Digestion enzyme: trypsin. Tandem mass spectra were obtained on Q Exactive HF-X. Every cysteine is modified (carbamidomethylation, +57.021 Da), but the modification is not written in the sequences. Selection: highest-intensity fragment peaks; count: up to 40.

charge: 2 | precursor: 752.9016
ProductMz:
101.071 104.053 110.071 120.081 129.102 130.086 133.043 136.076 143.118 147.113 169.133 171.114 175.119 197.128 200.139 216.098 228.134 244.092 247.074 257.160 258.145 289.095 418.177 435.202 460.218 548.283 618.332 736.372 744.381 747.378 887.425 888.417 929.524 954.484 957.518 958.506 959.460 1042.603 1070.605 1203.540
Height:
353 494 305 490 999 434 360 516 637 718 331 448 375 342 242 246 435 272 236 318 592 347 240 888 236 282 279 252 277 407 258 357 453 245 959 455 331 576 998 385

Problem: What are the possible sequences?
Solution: GGTVFREPIICQK
Chance of being right: 99%

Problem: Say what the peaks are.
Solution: 101.071 immonium Q; 120.081 immonium F; 129.102 y1-H2O; 130.086 y1-NH3; 133.043 immonium C(cam); 147.113 y1; 216.098 b3; 257.160 y2-H2O; 258.145 y2-NH3; 418.177 y3-NH3; 435.202 y3; 548.283 y4; 618.332 b6; 744.381 p-NH3²⁺; 747.378 b7; 929.524 a9; 957.518 b9; 1042.603 a10; 1070.605 b10

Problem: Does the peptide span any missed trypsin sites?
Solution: The sequence shows 1: after R6.

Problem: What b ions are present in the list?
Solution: b3, b6, b7, b9 and b10.

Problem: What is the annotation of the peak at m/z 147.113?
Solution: Peak at m/z 147.113, assigned y1: the last residue (K), charge 1+.